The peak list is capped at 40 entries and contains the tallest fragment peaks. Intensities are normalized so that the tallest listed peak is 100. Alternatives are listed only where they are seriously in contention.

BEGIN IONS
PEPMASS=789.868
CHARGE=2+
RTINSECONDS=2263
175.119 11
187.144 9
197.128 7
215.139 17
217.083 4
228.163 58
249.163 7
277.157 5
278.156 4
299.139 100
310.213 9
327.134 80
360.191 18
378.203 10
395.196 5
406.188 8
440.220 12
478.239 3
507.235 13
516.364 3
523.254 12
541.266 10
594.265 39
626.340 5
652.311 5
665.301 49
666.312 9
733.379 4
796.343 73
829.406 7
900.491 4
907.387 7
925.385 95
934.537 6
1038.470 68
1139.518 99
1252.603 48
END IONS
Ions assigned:
175.119 → y1
187.144 → internal-LT-CO
197.128 → internal-LT-H2O
215.139 → internal-LT
299.139 → a2
327.134 → b2
360.191 → internal-YLT-H2O
378.203 → internal-YLT
406.188 → y3
440.220 → b3
507.235 → y4
523.254 → b4-H2O
541.266 → b4
594.265 → y5
665.301 → y6
796.343 → y7
925.385 → y8
1038.470 → y9
1139.518 → y10
1252.603 → y11
Rank 1: YYLTLEMASTAC[Carbamidomethyl]R
Assignment confidence: confident
Mods: carbamidomethylation on C12 | Formula: C68H107N17O22S2 | Monoisotopic mass: 1577.7218 Da | Backbone bonds with an ion: 10 of 12 | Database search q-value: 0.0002 | From protein: Cystatin E/M (CST6, A0A9L0R179) | Location: 89-101 | Protein's organism: Equus caballus

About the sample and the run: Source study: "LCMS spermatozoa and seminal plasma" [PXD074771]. Sample species: Equus caballus. Experimental condition: material: spermatozoa (semen pellet). The digesting enzyme was trypsin. Run on Q Exactive HF, fragmented with HCD.